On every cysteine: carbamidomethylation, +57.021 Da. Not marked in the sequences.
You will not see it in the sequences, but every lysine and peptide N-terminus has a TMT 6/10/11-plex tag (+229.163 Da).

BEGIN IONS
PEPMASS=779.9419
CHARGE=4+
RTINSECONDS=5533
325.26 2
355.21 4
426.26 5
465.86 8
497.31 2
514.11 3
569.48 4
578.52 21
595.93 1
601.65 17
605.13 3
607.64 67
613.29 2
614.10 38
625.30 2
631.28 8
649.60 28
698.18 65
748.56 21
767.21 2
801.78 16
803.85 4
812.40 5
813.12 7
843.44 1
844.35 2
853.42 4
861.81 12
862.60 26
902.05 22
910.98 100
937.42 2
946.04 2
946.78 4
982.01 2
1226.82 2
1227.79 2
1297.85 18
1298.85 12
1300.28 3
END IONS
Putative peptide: LAEEEPQEAAPVQTPPKPVAAEK
How sure: 99%
Modifications: only the fixed ones
Calculated mass: 3115.7374 Da
Error: +0.4 ppm
Explained intensity: 56%
Bonds covered: 6 of 22
Protein match: Hyaluronan/mRNA-binding protein domain-containing protein (PAPYR_10430, A0ABQ8U5Z8)
Position in protein: 13-35
Residues whose order the peaks leave open: L1-E5, P6-Q7, P11-Q13, T14-K23
Fragment annotation:
748.56 y10(2+)
607.64 y13(3+) +PVQ
946.04 y14(2+) +A
631.28 y14(3+)
982.01 y15(2+) +A
801.78 b5
514.11 b7(2+) +PQ
578.52 b8(2+) +E
1226.82 b9 +A
614.10 b9(2+)
803.85 y11-H2O(2+)
649.60 y8(2+) or b10(2+)
698.18 b11(2+) or y16(3+)
861.81 b14(2+) or y12(2+)
1297.85 b10 or y8
1227.79 b9+i

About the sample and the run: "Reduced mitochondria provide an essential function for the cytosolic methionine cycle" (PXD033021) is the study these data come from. Material from Paratrimastix pyriformis was analysed. Recorded for this sample: material: cells; tmt channels: differential centrifugation subcellular fractions (LOPIT). Digest: trypsin. The mass spectrometer used was Orbitrap Fusion, with CID as the fragmentation method. Fragments were measured at unit resolution, so match them within 0.5 m/z.